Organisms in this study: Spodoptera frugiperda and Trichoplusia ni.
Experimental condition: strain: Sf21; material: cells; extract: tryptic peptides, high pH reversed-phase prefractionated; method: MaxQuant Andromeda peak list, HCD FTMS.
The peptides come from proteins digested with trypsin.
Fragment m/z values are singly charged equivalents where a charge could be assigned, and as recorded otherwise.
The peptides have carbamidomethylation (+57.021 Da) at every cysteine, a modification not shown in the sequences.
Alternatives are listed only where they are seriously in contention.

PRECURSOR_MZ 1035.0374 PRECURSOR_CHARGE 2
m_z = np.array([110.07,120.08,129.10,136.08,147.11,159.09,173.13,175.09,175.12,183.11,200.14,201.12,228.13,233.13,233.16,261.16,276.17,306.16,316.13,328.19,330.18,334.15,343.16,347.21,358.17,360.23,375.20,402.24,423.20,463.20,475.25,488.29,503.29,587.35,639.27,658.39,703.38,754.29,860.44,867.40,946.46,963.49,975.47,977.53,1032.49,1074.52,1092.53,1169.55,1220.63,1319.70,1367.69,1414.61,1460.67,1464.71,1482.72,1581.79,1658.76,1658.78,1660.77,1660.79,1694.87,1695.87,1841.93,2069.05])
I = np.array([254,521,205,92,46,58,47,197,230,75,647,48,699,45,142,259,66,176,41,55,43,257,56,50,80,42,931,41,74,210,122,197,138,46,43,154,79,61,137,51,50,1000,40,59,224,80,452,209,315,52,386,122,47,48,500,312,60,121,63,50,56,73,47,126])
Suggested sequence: NIFLVDFKEPYAETNLR, 99%
Modifications: none
Calculated monoisotopic mass: 2068.0629 Da
Precursor mass error: -1.3 ppm
Bond coverage: 12 of 16
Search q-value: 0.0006
Observed mass: 2068.060 Da
Identified fragments: 175.12 y1, 402.24 y3, 503.29 y4, 703.38 y6, 963.49 y8, 1092.53 y9, 1220.63 y10, 1367.69 y11, 1482.72 y12, 1581.79 y13, 1694.87 y14, 1841.93 y15, 228.13 b2, 375.20 b3, 488.29 b4, 587.35 b5, 946.46 y8-NH3, 1074.52 y9-H2O, 1464.71 y12-H2O, 358.17 b3-NH3, 200.14 a2, 347.21 a3, 2069.05 precursor, 233.16 internal IF-CO, 261.16 internal IF, 276.17 internal FK, 328.19 internal LVD, 360.23 internal FLV, 475.25 internal FLVD, 120.08 F immonium, 136.08 Y immonium, 1695.87 y14 M+1